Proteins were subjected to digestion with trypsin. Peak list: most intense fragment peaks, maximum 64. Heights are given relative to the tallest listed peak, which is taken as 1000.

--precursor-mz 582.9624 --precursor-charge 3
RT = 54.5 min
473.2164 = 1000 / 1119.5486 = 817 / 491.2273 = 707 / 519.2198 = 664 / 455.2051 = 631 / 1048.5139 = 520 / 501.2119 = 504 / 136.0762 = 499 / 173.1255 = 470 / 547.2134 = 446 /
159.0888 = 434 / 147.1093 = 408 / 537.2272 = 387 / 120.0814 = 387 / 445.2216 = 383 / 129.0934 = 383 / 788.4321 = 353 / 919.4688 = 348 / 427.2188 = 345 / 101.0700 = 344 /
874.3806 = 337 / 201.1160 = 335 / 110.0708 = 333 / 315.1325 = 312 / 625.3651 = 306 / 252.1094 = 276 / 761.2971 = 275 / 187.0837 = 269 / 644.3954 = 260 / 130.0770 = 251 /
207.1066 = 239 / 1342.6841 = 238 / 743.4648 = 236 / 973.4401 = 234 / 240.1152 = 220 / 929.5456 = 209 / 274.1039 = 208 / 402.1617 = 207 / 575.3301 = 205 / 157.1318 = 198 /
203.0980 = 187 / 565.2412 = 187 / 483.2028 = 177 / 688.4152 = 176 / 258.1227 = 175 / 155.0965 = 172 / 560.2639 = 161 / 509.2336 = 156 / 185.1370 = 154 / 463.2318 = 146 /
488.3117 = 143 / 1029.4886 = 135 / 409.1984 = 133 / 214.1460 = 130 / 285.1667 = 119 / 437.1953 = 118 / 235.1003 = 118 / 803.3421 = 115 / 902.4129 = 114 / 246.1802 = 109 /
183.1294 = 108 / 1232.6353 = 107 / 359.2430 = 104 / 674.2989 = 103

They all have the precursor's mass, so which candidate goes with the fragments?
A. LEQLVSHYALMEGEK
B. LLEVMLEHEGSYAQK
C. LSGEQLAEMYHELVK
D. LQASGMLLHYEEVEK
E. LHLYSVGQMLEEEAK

C

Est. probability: 99%
Annotation:
imm(Q)	101.0700
imm(H)	110.0708
imm(Y)	136.0762
a2	173.1255
y2	246.1802
internal-SGE	274.1039
internal-GEQ	315.1325
internal-SGEQ	402.1617
y4	488.3117
y5	625.3651
y6	788.4321
y7	919.4688
y8	1048.5139
y9	1119.5486
y10	1232.6353
y11-18	1342.6841